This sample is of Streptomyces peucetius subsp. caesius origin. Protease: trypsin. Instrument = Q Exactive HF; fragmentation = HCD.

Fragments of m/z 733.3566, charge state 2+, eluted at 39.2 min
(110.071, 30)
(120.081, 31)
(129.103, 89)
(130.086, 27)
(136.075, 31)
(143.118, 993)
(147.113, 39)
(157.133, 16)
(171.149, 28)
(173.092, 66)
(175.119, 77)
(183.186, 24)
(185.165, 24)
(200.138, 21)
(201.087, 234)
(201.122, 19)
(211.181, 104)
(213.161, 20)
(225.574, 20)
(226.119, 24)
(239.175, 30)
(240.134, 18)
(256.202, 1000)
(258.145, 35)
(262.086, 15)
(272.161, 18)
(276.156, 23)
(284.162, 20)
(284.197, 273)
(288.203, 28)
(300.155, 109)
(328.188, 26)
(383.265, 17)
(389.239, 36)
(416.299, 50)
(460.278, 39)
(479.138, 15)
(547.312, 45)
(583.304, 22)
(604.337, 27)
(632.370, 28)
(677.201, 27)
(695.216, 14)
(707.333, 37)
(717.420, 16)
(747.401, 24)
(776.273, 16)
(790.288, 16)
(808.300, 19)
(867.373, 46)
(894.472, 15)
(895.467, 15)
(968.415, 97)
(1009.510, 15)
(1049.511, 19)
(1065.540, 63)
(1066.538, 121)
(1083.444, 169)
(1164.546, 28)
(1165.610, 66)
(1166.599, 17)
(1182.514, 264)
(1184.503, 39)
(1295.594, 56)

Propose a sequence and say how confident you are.
(+57.02)-LLVDTC(+57.02)C(+57.02)SALEK 85%

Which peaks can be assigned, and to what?
129.103  y1-H2O
130.086  y1-NH3
143.118  a1
147.113  y1
185.165  internal LV-CO
213.161  internal LV
256.202  a2
258.145  y2-H2O
262.086  internal TC(+57.02)
272.161  internal SAL
276.156  y2
284.197  b2
328.188  internal LVD
383.265  b3
389.239  y3
460.278  y4
479.138  internal C(+57.02)C(+57.02)SA
547.312  y5
707.333  y6
867.373  y7
968.415  y8
1083.444  y9
1182.514  y10
1295.594  y11

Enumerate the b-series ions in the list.
b2 and b3.

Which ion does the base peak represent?
What appears at m/z 256.202 is a2, namely the first 2 residues (LL), charge 1+, minus CO.

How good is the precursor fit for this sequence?
Compared with the calculated m/z (733.3549), the error amounts to +2.3 ppm.

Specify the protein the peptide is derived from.
Glutamine synthetase (OGH68_09730, A0ABY6I683), residues 328 to 339.